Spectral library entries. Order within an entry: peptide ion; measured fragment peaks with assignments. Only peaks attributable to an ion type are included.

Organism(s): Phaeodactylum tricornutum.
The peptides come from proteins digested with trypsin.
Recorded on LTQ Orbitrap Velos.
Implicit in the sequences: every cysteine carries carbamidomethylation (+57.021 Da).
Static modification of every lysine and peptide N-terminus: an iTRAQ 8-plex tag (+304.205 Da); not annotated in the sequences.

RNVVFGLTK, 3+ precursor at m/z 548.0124
  276.68 15 <y2++>
  288.18 15 <b2++>
  305.21 22 <tag ion>
  337.71 50 <b3++>
  387.25 94 <b4++>
  451.32 76 <y1>
  460.78 51 <b5++>
  489.29 100 <b6++>
  542.01 20 <p-H2O+++>
  545.84 42 <b7++>
  552.36 82 <y2>
  596.36 15 <b8++>
  657.40 16 <b3-NH3>
  665.45 13 <y3>
  674.42 19 <b3>
  722.47 54 <y4>
  745.50 12 <a4>
  756.47 12 <b4-NH3>
  773.49 35 <b4>
  869.54 37 <y5>
  920.56 12 <b5>
  977.58 45 <b6>
  1090.67 16 <b7>
Confidence in the match: near certain, 99%

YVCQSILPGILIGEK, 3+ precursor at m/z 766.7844
  136.08 12 <Y immonium>
  155.08 30 <internal PG>
  268.17 46 <internal LPG>
  305.21 19 <tag ion>
  381.25 26 <internal ILPG>
  451.32 45 <y1>
  468.27 20 <b1>
  565.86 20 <y8++>
  567.34 31 <b2>
  580.36 21 <y2>
  637.38 100 <y3>
  727.37 12 <b3>
  750.46 46 <y4>
  855.44 11 <b4>
  863.55 22 <y5>
  924.45 30 <b5-H2O>
  942.46 34 <b5>
  1037.53 14 <b6-H2O>
  1055.55 58 <b6>
  1130.71 43 <y8>
  1168.63 70 <b7>
  1322.70 15 <b9>
Confidence in the match: near certain, 99%

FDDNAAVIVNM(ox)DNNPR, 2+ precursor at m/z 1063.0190
  175.12 12 <y1>
  255.15 48 <y2-NH3>
  272.17 38 <y2>
  305.21 10 <tag ion>
  369.19 16 <y3-NH3>
  386.21 10 <y3>
  424.28 17 <a1>
  452.28 31 <b1>
  500.26 100 <y4>
  567.30 37 <b2>
  615.28 15 <y5>
  682.33 36 <b3>
  796.37 30 <b4>
  812.36 16 <y7-CH4SO>
  839.41 15 <a5>
  867.41 28 <b5>
  910.45 10 <a6>
  911.43 21 <y8-CH4SO>
  938.45 45 <b6>
  1024.52 26 <y9-CH4SO>
  1037.52 38 <b7>
  1123.59 19 <y10-CH4SO>
  1150.60 16 <b8>
  1194.62 17 <y11-CH4SO>
  1265.65 13 <y12-CH4SO>
  1379.70 29 <y13-CH4SO>
  1494.72 17 <y14-CH4SO>
Confidence in the match: near certain, 99%

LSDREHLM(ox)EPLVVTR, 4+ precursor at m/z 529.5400
  261.13 12 <internal LM(ox)>
  276.17 12 <y2>
  342.72 37 <y6++>
  375.23 39 <y3>
  385.89 22 <b7+++>
  434.90 65 <b8+++>
  474.30 79 <y4>
  477.91 64 <b9+++>
  510.26 63 <b10+++>
  513.54 19 <p-CH4SO++++>
  513.79 13 <p-CH4SO++++ M+1>
  521.78 100 <b6++>
  525.04 14 <p-H2O++++>
  525.29 20 <p-NH3++++>
  525.54 16 <p-NH3++++ M+1>
  578.32 36 <b7++>
  587.39 32 <y5>
  651.84 20 <b8++>
  684.44 91 <y6>
  716.36 51 <b9++>
  813.48 21 <y7>
Confidence in the match: near certain, 99%